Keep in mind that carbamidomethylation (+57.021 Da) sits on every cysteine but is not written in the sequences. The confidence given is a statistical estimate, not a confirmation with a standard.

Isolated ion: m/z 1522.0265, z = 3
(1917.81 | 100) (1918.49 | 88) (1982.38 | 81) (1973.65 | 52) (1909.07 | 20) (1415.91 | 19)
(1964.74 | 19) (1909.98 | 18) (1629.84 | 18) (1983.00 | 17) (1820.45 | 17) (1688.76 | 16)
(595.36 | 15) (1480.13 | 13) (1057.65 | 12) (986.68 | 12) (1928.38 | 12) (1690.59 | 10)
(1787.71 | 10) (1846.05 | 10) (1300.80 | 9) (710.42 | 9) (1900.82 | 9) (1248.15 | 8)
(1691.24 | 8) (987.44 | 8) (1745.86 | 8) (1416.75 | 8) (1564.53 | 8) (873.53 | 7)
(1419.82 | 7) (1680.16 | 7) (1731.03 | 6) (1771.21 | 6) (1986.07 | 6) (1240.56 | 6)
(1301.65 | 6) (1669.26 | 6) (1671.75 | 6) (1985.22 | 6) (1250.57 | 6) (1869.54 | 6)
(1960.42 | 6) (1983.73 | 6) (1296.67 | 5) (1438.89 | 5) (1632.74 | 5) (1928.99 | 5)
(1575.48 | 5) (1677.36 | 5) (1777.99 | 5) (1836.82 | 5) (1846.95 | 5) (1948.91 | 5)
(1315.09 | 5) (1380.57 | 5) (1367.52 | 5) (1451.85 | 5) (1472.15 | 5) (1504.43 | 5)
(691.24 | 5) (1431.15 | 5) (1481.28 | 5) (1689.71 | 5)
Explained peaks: 595.36: y4, 710.42: y5, 873.53: y6, 986.68: y7, 1057.65: y8, 1300.80: y10, 1301.65: y10+i, 1415.91: y11, 1416.75: y11+i, 1419.82: b13, 1438.89: b26(2+), 1480.13: y24(2+), 1575.48: b28(2+), 1629.84: y27(2+), 1632.74: b29(2+), 1688.76: y13, 1689.71: y13+i, 1731.03: y29(2+), 1787.71: y30(2+), 1869.54: y31(2+), 1909.07: y32-H2O(2+), 1917.81: y32(2+), 1973.65: y33-H2O(2+), 1982.38: y33(2+)
Peptide: VSDTVVEPYNTTLSVHQLVEN[+0.9840]SDESMCIDNEALYDICFR
P(correct): 70%
Lower-ranked matches: VSDTVVEPYNTTLSVHQ[+0.9840]LVENSDESMCIDNEALYDICFR (15%); VSDTVVEPYNTTLSVHQLVENSDESMCIDN[+0.9840]EALYDICFR (5%)
Taxon: Trypanosoma brucei
Observed mass: 4563.058 Da

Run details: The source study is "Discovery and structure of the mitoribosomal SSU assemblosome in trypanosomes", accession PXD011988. Sampled organism(s): Trypanosoma brucei brucei TREU927. Affinity-purified small subunit assembly intermediate of the Trypanosoma brucei mitochondrial ribosome was analysed by LC-MS/MS to inventory mitoribosomal proteins and maturation factors. The inventory supported a cryo-EM structure. No comparison groups are designed. Reduction (TCEP), alkylation (iodoacetamide), Lys-C and trypsin digestion, Sep-Pak tC18 cleanup; LC-MS/MS on LTQ Orbitrap Elite, 120,000 resolution MS1, ion trap fragmentation. Conditions of this sample: strain: TREU927; material: affinity-purified mitoribosomal small subunit assembly intermediate. Proteins were digested with trypsin. Note that the instrument was LTQ Orbitrap Elite. Fragments were measured at unit resolution, so match them within 0.5 m/z.